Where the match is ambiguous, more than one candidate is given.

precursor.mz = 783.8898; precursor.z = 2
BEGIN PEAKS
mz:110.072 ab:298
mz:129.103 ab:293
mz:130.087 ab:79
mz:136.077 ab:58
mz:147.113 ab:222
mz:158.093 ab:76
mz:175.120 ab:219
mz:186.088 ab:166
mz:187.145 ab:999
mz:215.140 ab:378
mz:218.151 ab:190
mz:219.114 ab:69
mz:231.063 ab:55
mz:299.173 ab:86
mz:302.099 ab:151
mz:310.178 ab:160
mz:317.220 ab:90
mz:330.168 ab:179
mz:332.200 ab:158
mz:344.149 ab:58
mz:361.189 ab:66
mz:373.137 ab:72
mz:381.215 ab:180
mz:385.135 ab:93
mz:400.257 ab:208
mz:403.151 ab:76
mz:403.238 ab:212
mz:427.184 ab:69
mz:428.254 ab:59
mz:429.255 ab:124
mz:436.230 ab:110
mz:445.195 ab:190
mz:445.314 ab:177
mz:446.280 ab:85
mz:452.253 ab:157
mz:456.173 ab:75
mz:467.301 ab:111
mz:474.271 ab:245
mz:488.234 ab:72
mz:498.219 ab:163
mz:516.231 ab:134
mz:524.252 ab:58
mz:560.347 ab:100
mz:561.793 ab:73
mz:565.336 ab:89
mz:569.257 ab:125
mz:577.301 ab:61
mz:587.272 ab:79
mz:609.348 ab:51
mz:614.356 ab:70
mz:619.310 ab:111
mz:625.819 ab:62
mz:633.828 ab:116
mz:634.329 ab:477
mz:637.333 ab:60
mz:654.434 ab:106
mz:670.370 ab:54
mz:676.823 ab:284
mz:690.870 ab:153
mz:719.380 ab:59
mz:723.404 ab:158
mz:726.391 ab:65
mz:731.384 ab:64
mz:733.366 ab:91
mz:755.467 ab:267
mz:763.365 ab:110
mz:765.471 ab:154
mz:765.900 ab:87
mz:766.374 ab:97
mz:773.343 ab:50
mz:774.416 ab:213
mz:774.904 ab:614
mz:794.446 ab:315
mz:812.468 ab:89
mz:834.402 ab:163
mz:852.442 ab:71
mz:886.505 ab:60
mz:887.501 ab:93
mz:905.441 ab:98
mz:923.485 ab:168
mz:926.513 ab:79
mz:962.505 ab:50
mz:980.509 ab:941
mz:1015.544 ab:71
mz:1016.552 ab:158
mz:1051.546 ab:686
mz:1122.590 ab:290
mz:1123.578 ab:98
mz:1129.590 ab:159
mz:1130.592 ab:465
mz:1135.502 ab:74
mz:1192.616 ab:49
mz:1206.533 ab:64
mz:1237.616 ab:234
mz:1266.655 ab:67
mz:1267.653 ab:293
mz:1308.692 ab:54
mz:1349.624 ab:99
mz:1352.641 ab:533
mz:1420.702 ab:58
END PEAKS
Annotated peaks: 187.145 is a2, 980.509 is y9, 1051.546 is y10, 1352.641 is y13, 215.140 is b2, 794.446 is y7, 129.103 is y1-H2O, 1122.590 is y11, 676.823 is y13++, 1237.616 is y12, 147.113 is y1, 445.195 is b4, 218.151 is y2, 330.168 is b3, 445.314 is y4, 923.485 is y8, 498.219 is b5-H2O, 723.404 is y6, 302.099 is DDA internal, 516.231 is b5, 569.257 is b6-H2O, 619.310 is y12++, 560.347 is y5, 1349.624 is b13, 733.366 is y14++, 317.220 is y3, 587.272 is b6, 130.087 is y1-NH3, 561.793 is y11++, 373.137 is DDAA internal, 488.234 is a5, 427.184 is b4-H2O, 136.077 is imm. Y, 344.149 is LDD internal, 231.063 is DD internal, 962.505 is y9-H2O, 773.343 is b8
First choice: TLDDAAGEAYDKVAK, very strong, 99%
PTMs: none
Elemental formula: C67H107N17O26
Monoisotopic mass: 1565.7573 Da
Intensity explained: 49%
Cleavages seen: 14 of 14
From protein: tRNA N6-adenosine threonylcarbamoyltransferase (tsaD, Q72B00)
Position in protein: 155-169
Taxon: Nitratidesulfovibrio vulgaris
Stretches of unproven order: none
Probable co-eluting peptide: NALHNEEQELIVR, charge 2, m/z 782.91; its peaks: 175.120 is y1, 186.088 is b2, 299.173 is b3, 436.230 is b4, 886.505 is y7, 1015.544 is y8, 1129.590 is y9, 1266.655 is y10

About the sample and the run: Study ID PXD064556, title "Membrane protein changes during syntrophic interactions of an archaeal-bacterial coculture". The study covers Nitratidesulfovibrio vulgaris str. Hildenborough and Methanococcus maripaludis S2. Sample details: material: whole cells; medium: CCMA medium, anaerobic, 37 °C; time: stationary phase. The sample was digested using trypsin. Spectra were recorded on Orbitrap Exploris 480 using HCD fragmentation.